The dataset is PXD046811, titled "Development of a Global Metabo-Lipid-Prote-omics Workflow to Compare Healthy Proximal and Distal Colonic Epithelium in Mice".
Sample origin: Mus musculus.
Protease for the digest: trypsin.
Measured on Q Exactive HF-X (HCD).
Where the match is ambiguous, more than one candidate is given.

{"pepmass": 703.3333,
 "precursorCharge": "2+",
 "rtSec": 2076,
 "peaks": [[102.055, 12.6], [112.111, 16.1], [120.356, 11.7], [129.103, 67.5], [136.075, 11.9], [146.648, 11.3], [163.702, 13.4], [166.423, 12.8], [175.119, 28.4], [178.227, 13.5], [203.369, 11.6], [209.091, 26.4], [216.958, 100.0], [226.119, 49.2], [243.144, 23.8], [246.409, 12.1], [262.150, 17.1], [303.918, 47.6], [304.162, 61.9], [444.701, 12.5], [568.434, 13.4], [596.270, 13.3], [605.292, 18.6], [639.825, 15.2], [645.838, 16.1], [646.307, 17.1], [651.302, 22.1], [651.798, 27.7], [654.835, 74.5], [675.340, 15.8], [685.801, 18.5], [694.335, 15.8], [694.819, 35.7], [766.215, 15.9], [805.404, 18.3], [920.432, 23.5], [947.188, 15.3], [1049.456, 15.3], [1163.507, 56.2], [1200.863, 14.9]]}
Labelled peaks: 102.055 -> immonium E; 175.119 -> y1; 226.119 -> b2-NH3; 243.144 -> b2; 304.162 -> y2; 444.701 -> b8^2+; 605.292 -> y5; 646.307 -> y11^2+; 694.335 -> precursor-H2O^2+; 694.819 -> precursor-NH3^2+; 805.404 -> y7; 920.432 -> y8; 1049.456 -> y9; 1163.507 -> y10
Peptide matches:
1) NKNEDSLSVDER (near certain, 99%)
Precursor error: +2.8 ppm; Bonds covered: 9 of 11; Protein's organism: Mus musculus